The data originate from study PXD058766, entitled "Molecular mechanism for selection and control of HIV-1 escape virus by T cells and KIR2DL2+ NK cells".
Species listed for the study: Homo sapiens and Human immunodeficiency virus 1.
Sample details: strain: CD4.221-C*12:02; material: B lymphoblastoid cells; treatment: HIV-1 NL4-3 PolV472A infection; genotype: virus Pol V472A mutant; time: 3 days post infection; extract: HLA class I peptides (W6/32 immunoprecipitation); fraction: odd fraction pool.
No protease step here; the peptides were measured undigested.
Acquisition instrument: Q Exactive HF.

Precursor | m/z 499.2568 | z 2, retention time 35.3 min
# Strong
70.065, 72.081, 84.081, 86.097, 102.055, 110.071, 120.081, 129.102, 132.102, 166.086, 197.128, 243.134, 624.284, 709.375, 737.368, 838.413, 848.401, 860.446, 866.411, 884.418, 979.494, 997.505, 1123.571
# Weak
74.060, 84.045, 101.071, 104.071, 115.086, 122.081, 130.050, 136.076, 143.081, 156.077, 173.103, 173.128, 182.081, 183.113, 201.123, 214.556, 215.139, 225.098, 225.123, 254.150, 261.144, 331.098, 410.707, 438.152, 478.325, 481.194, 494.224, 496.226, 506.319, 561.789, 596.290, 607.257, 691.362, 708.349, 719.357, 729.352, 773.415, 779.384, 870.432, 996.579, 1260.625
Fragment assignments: y_1 +L = 132.10, y_2 +E = 261.14, y_7 = 773.42, y_8 +S = 860.45, b_2 +HS = 225.10, b_4 +RD = 496.23, b_6 +GA = 624.28, b_7 +L = 737.37, b_8 +E = 866.41, y_2-H2O = 243.13, b_6-NH3 = 607.26, b_7-H2O = 719.36, b_8-H2O = 848.40, a_6 = 596.29, a_7 = 709.38, a_8 = 838.41, precursor = 997.51, immonium E-H2O = 84.05, immonium L/I = 86.10, immonium E = 102.06, immonium H = 110.07
Likeliest peptide: HSRDGALEL
Probability: 99%
Modified residues: none; Chemical formula: C41H68N14O15; Theoretical neutral mass: 996.4989 Da; Share of listed intensity explained: 67%; Bond coverage: 6 of 8; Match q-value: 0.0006; Residues the ladder does not order: R3-D4, G5-A6